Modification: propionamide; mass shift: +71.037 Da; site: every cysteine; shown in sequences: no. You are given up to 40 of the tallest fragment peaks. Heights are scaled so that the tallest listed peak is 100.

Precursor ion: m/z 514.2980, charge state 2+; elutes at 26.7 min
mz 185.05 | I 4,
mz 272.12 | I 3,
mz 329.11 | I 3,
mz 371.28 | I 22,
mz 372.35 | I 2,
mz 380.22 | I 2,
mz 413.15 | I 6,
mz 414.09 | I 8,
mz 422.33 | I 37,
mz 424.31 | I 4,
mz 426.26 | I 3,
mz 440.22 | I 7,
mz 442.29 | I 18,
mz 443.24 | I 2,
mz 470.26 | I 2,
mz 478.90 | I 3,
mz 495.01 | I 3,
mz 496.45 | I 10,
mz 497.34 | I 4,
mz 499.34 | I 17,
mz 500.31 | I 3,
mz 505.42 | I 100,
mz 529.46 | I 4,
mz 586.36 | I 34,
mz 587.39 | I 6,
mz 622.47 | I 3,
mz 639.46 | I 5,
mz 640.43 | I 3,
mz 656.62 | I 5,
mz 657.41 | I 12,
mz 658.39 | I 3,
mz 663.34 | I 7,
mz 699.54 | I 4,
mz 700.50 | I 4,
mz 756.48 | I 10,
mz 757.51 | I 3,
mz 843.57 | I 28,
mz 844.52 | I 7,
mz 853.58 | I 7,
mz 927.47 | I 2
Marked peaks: {"y2 +PR": 272.12, "y3 +V": 371.28, "y4 +A": 442.29, "y5 +G": 499.34, "b5": 529.46, "b6 +G": 586.36, "b7 +A": 657.41, "b8 +V": 756.48, "b9 +P": 853.58, "y4-H2O": 424.31, "b7-H2O": 639.46, "precursor-H2O 2+": 505.42, "y3 13C": 372.35, "y4 13C": 443.24, "y5 13C": 500.31, "b6 13C": 587.39, "b7 13C": 658.39, "b8 13C": 757.51}
Matches: {"GTEIKGAVPR": 0.99}
Elemental formula: C44H78N14O14; Monoisotopic mass: 1026.5822 Da; Error: -0.7 ppm; Explained intensity: 62%; Cleavages seen: 5 of 9; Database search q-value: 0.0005; Residues the ladder does not order: G1-K5

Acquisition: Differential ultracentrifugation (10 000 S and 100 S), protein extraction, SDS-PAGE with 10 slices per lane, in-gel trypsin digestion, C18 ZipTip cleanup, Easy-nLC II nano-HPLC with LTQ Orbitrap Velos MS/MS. Recorded for this sample: run type: fraction series; organism: Methanosaeta and Candidatus Velamenicoccus archaeovorus (enrichment culture); material: cells; medium: methanogenic medium with limonene as carbon source; fraction: gel slice 01. The digestion used trypsin. Spectra from LTQ Orbitrap Velos, fragmentation method CID. Low-resolution MS/MS; allow 0.5 m/z on fragment masses.